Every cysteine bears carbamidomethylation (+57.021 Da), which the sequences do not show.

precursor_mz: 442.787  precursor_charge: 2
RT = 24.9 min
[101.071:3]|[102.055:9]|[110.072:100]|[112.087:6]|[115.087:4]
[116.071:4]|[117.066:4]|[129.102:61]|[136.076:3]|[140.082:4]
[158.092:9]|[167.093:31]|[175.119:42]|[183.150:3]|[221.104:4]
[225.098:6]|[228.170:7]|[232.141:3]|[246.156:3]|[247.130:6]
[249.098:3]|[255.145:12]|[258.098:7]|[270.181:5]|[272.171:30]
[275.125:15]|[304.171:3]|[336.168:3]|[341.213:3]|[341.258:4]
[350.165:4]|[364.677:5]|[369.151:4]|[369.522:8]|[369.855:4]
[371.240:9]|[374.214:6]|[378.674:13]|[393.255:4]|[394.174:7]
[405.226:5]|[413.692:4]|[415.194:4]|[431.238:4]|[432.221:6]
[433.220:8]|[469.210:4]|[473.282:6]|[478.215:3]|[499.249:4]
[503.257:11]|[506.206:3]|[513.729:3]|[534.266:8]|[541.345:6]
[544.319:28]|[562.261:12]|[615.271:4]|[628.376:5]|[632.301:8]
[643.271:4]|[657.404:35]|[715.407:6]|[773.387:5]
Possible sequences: {"VKIAVGAAR": 0.99}
Modified residues: none; Elemental formula: C39H73N13O10; Calculated mass: 883.5603 Da; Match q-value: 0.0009; Neutral mass: 883.559 Da
Matched peaks: imm. R-NH3 (112.087); y1-NH3 (158.092); y1 (175.119); b2 (228.170); y2 (246.156); b3 (341.258); y4 (374.214); y8^2+ (393.255); y5 (473.282); y6 (544.319); y7 (657.404)

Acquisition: enzyme=trypsin. Fragment spectra were generated by HCD and measured on Q Exactive HF.